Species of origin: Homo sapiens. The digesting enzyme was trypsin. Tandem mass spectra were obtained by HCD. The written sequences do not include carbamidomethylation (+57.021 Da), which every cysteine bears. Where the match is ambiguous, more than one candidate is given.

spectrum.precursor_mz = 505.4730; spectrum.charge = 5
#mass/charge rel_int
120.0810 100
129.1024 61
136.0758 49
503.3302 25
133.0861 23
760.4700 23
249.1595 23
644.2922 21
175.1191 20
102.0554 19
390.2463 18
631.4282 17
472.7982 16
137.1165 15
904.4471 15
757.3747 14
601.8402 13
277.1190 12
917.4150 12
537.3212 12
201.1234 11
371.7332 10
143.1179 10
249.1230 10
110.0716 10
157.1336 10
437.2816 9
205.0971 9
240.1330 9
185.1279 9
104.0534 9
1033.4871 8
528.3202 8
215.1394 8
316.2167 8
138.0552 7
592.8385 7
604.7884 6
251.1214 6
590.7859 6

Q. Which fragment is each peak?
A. {"E immonium": 102.0554, "M immonium": 104.0534, "Y immonium": 136.0758, "y1": 175.1191, "y5^2+": 316.2167, "y6-18^2+": 371.7332, "y3": 390.2463, "y7^2+": 437.2816, "y8^2+": 472.7982, "y4": 503.3302, "y9-18^2+": 528.3202, "y9^2+": 537.3212, "y10-18^2+": 592.8385, "y10^2+": 601.8402, "b10^2+": 604.7884, "y5": 631.4282, "y6": 760.4700, "b8": 917.4150}

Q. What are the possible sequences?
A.
1. AM(+15.99)REENGLKYIEEAIEKLSKR: 99%

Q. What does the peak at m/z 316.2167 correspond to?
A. The peak at m/z 316.2167 is y5^2+: the last 5 residues (KLSKR), charge 2+.

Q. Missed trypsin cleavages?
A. The sequence shows 4: after R3, K9, K17 and K20.

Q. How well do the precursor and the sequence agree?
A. +4.9 ppm, based on a calculated m/z of 505.4705.

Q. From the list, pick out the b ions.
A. b8 and b10.